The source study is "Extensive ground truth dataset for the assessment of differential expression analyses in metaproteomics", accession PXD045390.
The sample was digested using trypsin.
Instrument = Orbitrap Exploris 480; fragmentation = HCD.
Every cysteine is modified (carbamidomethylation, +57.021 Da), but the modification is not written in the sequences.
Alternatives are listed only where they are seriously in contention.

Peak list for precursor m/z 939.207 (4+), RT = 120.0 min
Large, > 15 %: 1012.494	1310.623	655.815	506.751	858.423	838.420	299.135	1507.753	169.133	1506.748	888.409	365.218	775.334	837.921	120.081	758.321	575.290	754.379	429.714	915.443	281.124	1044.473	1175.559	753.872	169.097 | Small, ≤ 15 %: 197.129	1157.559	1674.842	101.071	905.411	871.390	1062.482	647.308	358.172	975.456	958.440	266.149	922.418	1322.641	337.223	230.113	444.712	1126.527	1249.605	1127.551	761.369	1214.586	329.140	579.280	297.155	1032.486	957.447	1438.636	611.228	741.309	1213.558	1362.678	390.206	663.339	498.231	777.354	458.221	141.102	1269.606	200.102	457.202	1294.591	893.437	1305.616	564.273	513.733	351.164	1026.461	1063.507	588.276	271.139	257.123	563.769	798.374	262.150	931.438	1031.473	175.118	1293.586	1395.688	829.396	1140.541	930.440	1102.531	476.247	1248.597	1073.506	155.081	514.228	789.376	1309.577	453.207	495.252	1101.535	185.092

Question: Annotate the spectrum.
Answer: [(101.071, "a1"), (120.081, "imm(F)"), (141.102, "PA-CO internal"), (155.081, "PG internal"), (169.097, "PA internal"), (169.133, "PV-CO internal"), (175.118, "y1"), (185.092, "PS internal"), (197.129, "PV internal"), (200.102, "b2"), (230.113, "TQ internal"), (257.123, "QQ internal"), (262.150, "y2"), (266.149, "PAP internal"), (281.124, "PSN-H2O internal"), (297.155, "QPA internal"), (299.135, "PSN internal"), (329.140, "b3"), (358.172, "QTQ internal"), (365.218, "PAPV internal"), (390.206, "y3"), (429.714, "y7++"), (453.207, "PSNPG internal"), (457.202, "b4"), (458.221, "y8++"), (495.252, "PVPSN internal"), (498.231, "y9-NH3++"), (506.751, "y9++"), (514.228, "b5"), (563.769, "y10++"), (564.273, "y10++ isotope"), (575.290, "y5"), (647.308, "y12-NH3++"), (655.815, "y12++"), (753.872, "y14++"), (754.379, "y14++ isotope"), (758.321, "b8-NH3"), (761.369, "y6"), (775.334, "b8"), (829.396, "y16-NH3++"), (837.921, "y16++"), (838.420, "y16++ isotope"), (858.423, "y7"), (871.390, "b9-NH3"), (888.409, "b9"), (893.437, "y17-NH3++"), (915.443, "y8"), (957.447, "b10-H2O"), (958.440, "b10-NH3"), (975.456, "b10"), (1012.494, "y9"), (1044.473, "b11-H2O"), (1062.482, "b11"), (1126.527, "y10"), (1157.559, "b12-H2O"), (1175.559, "b12"), (1213.558, "y11"), (1293.586, "y12-NH3"), (1294.591, "y12-NH3 isotope"), (1305.616, "b13-NH3"), (1310.623, "y12"), (1322.641, "b13"), (1506.748, "y14"), (1507.753, "y14 isotope"), (1674.842, "y16")]

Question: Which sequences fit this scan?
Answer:
1) QAEQGGGFLSSIFGNTQTQQPAPVPSNPGPWGQQSR (99%)

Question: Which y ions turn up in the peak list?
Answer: y1, y2, y3, y5, y6, y7, y8, y9, y10, y11, y12, y14 and y16.

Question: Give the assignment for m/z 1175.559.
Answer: For m/z 1175.559, the assignment is b12: the first 12 residues (QAEQGGGFLSSI), charge 1+.

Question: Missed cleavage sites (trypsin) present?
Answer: Missed sites: 0.